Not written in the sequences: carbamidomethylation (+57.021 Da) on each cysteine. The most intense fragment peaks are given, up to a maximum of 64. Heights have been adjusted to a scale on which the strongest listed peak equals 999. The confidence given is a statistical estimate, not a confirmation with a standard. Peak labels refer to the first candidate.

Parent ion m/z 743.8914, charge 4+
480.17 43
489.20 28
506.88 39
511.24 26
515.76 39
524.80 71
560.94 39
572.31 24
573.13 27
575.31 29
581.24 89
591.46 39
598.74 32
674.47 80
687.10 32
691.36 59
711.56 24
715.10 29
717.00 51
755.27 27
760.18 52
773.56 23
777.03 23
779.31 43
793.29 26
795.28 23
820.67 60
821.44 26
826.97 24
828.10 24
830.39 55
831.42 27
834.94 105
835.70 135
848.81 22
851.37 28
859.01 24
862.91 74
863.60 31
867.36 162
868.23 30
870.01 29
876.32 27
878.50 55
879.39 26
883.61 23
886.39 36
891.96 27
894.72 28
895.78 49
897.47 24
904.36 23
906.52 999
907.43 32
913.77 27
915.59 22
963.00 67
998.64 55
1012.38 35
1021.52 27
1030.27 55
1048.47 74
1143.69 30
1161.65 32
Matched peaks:
y(17)++: 906.52
b(12)++: 581.24
y(6): 674.47
b(9): 878.50
b(6): 591.46
b(12): 1161.65
y(5): 575.31
b(9) M+1: 879.39
y(7): 773.56
Leading candidate: ATTESTSVTVAIPDVDPLVDSTVVNISNK, probability 0.90
Mods: none
Molecular formula: C127H214N32O49
Precursor mass error: +4.3 ppm
Bonds covered: 6 of 28
Neutral mass: 2971.536 Da
Stretches of unproven order: A1-T6, S7-T9, V10-I12, P13-T22, N25-K29

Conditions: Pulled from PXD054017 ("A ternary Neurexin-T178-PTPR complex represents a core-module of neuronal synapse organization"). Organisms in this study: Mus musculus and Rattus norvegicus. Recorded for this sample: material: brain membrane fraction; treatment: affinity purification with anti-CAC1E; method: Orbitrap Elite, CID top10. The enzyme used for digestion was trypsin. Fragmentation technique: CID. Fragment tolerance: 0.5 m/z.